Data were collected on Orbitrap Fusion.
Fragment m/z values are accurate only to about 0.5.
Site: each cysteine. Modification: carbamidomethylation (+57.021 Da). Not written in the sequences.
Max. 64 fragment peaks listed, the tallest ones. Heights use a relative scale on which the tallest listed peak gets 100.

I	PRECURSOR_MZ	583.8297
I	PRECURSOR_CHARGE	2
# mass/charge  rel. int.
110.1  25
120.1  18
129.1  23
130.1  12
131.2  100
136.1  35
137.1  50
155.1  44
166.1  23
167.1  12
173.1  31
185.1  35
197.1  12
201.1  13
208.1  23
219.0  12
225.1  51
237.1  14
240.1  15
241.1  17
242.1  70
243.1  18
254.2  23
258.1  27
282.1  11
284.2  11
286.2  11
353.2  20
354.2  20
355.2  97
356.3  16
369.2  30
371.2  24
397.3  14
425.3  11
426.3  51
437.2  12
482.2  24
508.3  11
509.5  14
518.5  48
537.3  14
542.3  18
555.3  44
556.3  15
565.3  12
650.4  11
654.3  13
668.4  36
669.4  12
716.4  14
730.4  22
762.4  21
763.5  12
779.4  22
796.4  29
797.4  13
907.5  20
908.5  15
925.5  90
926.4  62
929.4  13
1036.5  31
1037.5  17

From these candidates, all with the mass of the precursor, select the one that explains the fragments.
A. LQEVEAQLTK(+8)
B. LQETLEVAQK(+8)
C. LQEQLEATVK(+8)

Selected: C, LQEQLEATVK(+8). Ion types: b and y; matched: 6 for A, 6 for B and 10 for C.

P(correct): 99%
Matched peaks: [(137.1, "y1-H2O+"), (155.1, "y1+"), (225.1, "b2-NH3+"), (237.1, "y2-NH3+"), (242.1, "b2+"), (254.2, "y2+"), (353.2, "b3-H2O+"), (355.2, "y3+"), (356.3, "y3+ M+1"), (371.2, "b3+"), (426.3, "y4+"), (482.2, "b4-NH3+"), (537.3, "y5-H2O+"), (555.3, "y5+"), (556.3, "y5+ M+1"), (650.4, "y6-H2O+"), (668.4, "y6+"), (669.4, "y6+ M+1"), (779.4, "y7-NH3+"), (796.4, "y7+"), (797.4, "y7+ M+1"), (907.5, "y8-H2O+"), (925.5, "y8+"), (926.4, "y8+ M+1")]